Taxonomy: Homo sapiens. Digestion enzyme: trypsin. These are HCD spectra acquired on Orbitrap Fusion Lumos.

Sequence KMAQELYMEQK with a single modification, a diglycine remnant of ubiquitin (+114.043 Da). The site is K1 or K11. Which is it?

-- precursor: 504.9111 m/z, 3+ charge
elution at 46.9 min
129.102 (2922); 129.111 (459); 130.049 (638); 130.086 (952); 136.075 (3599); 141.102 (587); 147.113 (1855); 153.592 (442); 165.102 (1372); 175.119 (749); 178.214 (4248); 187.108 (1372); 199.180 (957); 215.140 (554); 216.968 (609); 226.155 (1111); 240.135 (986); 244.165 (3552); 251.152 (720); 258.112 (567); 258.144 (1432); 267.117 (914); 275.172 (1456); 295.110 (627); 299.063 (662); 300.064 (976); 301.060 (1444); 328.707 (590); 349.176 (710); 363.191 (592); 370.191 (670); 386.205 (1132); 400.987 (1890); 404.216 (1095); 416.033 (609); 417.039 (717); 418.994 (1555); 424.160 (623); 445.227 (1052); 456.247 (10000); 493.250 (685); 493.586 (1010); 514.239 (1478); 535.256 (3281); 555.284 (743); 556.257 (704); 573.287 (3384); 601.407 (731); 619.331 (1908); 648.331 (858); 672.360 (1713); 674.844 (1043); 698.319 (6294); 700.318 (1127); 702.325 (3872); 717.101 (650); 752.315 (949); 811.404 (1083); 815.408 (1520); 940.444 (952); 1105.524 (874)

It is K1, and not K11, that fits b4 at 573.287, y5 at 698.319 and b5 at 702.325. The modification is placed on K1, which gives K[+114.0429]MAQELYMEQK.

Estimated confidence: 0.99
Labelled peaks:
y1-H2O: 129.102
y1-NH3: 130.086
imm Y: 136.075
y1: 147.113
y2-NH3: 258.144
y2: 275.172
y3-H2O: 386.205
y3: 404.216
b3: 445.227
y4: 535.256
b4-NH3: 556.257
b4: 573.287
y5: 698.319
b5: 702.325
y6: 811.404
b6: 815.408
y7: 940.444